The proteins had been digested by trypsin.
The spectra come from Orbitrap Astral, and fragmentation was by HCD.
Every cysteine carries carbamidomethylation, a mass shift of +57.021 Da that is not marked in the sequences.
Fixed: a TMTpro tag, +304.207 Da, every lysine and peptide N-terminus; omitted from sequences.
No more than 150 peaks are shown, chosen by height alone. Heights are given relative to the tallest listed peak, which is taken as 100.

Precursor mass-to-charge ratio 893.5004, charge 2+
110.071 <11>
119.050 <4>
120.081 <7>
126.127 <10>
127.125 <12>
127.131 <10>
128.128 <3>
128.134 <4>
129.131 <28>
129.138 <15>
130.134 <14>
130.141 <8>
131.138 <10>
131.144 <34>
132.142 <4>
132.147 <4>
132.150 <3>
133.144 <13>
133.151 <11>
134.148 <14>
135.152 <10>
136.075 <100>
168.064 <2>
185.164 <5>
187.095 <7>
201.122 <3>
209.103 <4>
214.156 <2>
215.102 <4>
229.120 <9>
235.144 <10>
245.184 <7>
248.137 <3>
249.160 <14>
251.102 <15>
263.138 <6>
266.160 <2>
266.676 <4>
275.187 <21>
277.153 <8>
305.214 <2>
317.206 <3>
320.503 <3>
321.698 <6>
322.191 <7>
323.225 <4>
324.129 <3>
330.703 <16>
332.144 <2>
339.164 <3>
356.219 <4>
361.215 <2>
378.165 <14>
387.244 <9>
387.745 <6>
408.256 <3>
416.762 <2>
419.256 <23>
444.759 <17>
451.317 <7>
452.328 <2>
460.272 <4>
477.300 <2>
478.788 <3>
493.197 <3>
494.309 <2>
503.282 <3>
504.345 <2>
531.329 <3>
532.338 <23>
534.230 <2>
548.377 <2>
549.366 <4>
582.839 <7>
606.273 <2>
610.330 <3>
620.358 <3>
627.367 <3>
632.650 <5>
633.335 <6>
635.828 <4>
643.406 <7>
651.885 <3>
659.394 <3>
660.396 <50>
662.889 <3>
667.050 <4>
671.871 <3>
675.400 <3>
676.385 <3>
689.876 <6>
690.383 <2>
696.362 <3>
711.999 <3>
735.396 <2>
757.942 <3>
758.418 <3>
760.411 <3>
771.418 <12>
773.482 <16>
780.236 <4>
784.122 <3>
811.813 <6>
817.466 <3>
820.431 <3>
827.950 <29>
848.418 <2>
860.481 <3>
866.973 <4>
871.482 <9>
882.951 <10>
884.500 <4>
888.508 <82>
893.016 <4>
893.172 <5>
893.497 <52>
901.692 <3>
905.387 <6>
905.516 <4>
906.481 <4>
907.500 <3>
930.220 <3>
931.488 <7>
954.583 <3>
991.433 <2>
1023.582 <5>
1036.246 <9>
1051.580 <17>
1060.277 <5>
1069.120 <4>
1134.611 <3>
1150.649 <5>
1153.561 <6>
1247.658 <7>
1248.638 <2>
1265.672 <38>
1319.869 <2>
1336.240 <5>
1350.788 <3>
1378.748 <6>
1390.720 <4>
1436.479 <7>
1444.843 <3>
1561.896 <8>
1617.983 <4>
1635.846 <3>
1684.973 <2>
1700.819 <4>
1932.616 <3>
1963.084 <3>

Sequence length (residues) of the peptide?
Its length is 12 residues.

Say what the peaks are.
* 245.184 = y2
* 408.256 = y3
* 419.256 = b1
* 532.338 = b2
* 660.396 = b3
* 773.482 = b4
* 888.508 = b5
* 1051.580 = b6
* 1150.649 = b7
* 1265.672 = b8
* 1378.748 = b9
* 871.482 = b5-NH3
* 1247.658 = b8-H2O
* 1248.638 = b8-NH3
* 504.345 = a2
* 1023.582 = a6
* 884.500 = precursor-H2O(2+)
* 893.497 = precursor(2+)
* 201.122 = internal-LD-CO
* 215.102 = internal-VD
* 229.120 = internal-LD
* 235.144 = internal-YV-CO
* 249.160 = internal-LY-CO
* 263.138 = internal-YV
* 277.153 = internal-LY
* 378.165 = internal-DYV
* 136.075 = immonium Y
* 305.214 = whole tag
* 126.127 = reporter
* 127.125 = reporter
* 127.131 = reporter
* 128.128 = reporter
* 128.134 = reporter
* 129.131 = reporter
* 129.138 = reporter
* 130.134 = reporter
* 130.141 = reporter
* 131.138 = reporter
* 131.144 = reporter
* 132.142 = reporter
* 132.147 = reporter
* 132.150 = reporter
* 133.144 = reporter
* 133.151 = reporter
* 134.148 = reporter
* 135.152 = reporter

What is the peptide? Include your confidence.
NLQLDYVDLYLI, very high, 99%

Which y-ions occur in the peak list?
y2 and y3.

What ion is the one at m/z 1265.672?
What appears at m/z 1265.672 is b8, namely the first 8 residues (NLQLDYVD), charge 1+.

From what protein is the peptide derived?
Aldo-keto reductase family 1 member C1 (AKR1C1, Q04828), residues 105 to 116; it is shared, with other genes numbering 1.